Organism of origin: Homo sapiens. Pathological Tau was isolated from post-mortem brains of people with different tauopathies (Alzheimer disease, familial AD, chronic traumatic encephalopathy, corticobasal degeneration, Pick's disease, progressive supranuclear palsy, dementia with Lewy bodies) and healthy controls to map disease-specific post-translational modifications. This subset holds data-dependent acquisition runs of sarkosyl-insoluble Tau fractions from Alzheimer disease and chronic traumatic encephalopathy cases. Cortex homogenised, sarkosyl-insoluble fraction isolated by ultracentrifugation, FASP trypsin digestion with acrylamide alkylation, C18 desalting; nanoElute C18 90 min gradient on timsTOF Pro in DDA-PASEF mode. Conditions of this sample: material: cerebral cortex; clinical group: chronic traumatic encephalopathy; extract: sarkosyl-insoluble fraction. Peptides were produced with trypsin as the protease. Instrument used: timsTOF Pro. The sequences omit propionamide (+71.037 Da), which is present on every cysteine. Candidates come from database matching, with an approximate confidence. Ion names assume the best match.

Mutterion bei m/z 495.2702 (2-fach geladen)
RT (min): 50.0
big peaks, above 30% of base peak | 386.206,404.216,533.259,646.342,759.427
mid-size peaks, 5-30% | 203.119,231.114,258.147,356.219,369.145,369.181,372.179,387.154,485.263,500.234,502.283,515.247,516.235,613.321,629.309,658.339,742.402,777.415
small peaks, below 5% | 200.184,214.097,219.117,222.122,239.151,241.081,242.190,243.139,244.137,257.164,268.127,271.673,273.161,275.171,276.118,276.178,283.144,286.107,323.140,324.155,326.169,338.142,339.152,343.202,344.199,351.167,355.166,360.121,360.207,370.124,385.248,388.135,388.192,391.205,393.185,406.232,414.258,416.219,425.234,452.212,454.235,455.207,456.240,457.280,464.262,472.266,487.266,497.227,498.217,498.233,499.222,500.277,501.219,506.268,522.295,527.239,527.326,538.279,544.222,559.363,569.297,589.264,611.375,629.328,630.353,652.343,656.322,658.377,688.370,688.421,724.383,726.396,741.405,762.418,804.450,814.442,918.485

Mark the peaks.
y2+ +QK: 275.171
y3+ +E: 404.216
y4+ +E: 533.259
y5+ +L: 646.342
b2+ +KQ: 257.164
b3+ +S: 344.199
b4+ +L: 457.280
y2-NH3+: 258.147
y3-H2O+: 386.206
y4-H2O+: 515.247
y4-NH3+: 516.235
y5-NH3+: 629.309
b2-H2O+: 239.151
b5-NH3+: 569.297
int. EEQ-H2O: 369.145
int. LEE: 372.179
int. EEQ: 387.154
int. LEEQ: 500.234

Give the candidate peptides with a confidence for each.
KQSLEEQK [very likely]

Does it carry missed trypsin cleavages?
1: after K1.

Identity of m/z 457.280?
At m/z 457.280: b4+, corresponding to the first 4 residues (KQSL), charge 1+.

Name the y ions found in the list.
y2, y3, y4 and y5.